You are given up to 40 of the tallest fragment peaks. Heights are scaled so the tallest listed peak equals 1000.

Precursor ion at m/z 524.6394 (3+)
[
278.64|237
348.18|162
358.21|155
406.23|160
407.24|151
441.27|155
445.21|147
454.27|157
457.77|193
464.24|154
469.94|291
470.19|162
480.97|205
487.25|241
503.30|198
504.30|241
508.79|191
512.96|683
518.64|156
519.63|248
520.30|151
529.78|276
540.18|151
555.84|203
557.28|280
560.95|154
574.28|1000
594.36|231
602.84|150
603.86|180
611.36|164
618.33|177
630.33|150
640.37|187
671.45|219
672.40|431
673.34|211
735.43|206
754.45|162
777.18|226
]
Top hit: EVKTVTIKVPEKNS 0.90
Formula: C69H122N18O23
Theoretical neutral mass: 1570.8930 Da
Intensity explained: 32%
Protein match: Aldehyde dehydrogenase X, mitochondrial (Aldh1b1, Q9CZS1)
Neutral mass: 1570.896 Da
Order not shown by the fragments: E1-V2, K3-T6, I7-K8, P10-E11, K12-S14
Peak labels:
[
278.64|237 [y5-H2O++]
348.18|162 [y3]
358.21|155 [?]
406.23|160 [?]
407.24|151 [?]
441.27|155 [b8-H2O++]
445.21|147 [?]
454.27|157 [?]
457.77|193 [y8++]
464.24|154 [?]
469.94|291 [?]
470.19|162 [?]
480.97|205 [?]
487.25|241 [?]
503.30|198 [?]
504.30|241 [?]
508.79|191 [?]
512.96|683 [?]
518.64|156 [prec-H2O+++]
519.63|248 [?]
520.30|151 [?]
529.78|276 [?]
540.18|151 [?]
555.84|203 [?]
557.28|280 [?]
560.95|154 [?]
574.28|1000 [y5]
594.36|231 [?]
602.84|150 [?]
603.86|180 [b11-H2O++]
611.36|164 [?]
618.33|177 [?]
630.33|150 [?]
640.37|187 [b6-H2O]
671.45|219 [?]
672.40|431 [y12++]
673.34|211 [y6]
735.43|206 [?]
754.45|162 [?]
777.18|226 [?]
]

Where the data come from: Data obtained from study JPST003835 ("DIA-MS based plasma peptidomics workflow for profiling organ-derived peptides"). Organism: Mus musculus. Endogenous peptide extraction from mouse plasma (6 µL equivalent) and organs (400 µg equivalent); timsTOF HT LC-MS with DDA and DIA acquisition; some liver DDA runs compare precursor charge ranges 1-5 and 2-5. Conditions of this sample: material: liver; extract: endogenous peptide extract. Undigested sample; no protease applied. Measured on timsTOF HT.